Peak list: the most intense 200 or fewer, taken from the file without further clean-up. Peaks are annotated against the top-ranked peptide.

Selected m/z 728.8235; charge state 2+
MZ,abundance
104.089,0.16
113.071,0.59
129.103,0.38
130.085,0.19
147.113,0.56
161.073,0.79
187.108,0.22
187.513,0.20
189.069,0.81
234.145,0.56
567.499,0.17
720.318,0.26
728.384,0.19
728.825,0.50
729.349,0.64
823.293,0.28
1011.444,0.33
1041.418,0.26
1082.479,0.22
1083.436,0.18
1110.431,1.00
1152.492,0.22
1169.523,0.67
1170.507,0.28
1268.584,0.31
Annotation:
y1	147.113
y2	234.145
y9	1011.444
y10	1082.479
y11	1169.523
y12	1268.584
b2	189.069
b11	1110.431
y1-18	129.103
y1-17	130.085
y11-17	1152.492
a2	161.073
prec-17^2	720.318
prec^2	728.825
int. VS	187.108
Call: GMVSANANNNDLSK plus a sodium ion in place of a proton (+21.982 Da), site not determined
Certainty: good
Precursor neutral mass: 1455.632 Da

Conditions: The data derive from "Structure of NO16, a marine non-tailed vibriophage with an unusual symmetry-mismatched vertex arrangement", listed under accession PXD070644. Species listed for the study: Vibrio anguillarum and Elsinorevirus NO16. Proteins were subjected to digestion with trypsin. Mass spectrometer Orbitrap Exploris 240, fragmentation HCD.